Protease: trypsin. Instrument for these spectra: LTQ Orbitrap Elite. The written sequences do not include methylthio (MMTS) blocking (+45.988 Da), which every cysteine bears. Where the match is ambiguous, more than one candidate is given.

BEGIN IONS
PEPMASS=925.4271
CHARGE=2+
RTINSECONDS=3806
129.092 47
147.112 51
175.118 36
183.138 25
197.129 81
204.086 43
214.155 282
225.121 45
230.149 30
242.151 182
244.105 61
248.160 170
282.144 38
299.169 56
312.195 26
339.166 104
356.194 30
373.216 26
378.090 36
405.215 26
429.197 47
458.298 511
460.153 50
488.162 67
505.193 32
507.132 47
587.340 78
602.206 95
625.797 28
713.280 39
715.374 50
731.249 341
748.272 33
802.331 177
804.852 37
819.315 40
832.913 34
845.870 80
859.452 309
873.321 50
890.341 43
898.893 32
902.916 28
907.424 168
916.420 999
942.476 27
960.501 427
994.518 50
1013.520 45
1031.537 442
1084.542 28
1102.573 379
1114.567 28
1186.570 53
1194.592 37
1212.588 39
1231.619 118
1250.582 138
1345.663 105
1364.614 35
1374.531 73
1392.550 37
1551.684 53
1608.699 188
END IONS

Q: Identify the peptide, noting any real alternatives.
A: QLGGCNEAATGSQEPITK
Match probability: 99%

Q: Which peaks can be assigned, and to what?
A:
147.112  y1
248.160  y2
458.298  y4
587.340  y5
859.452  y8
960.501  y9
1031.537  y10
1102.573  y11
1231.619  y12
1345.663  y13
1551.684  y15
1608.699  y16
804.852  y16++
242.151  b2
299.169  b3
356.194  b4
505.193  b5
748.272  b7
819.315  b8
890.341  b9
1392.550  b14
230.149  y2-H2O
1013.520  y10-H2O
225.121  b2-NH3
282.144  b3-NH3
339.166  b4-NH3
488.162  b5-NH3
602.206  b6-NH3
731.249  b7-NH3
873.321  b9-NH3
1374.531  b14-H2O
214.155  a2
916.420  precursor-H2O++
378.090  internal-GGCN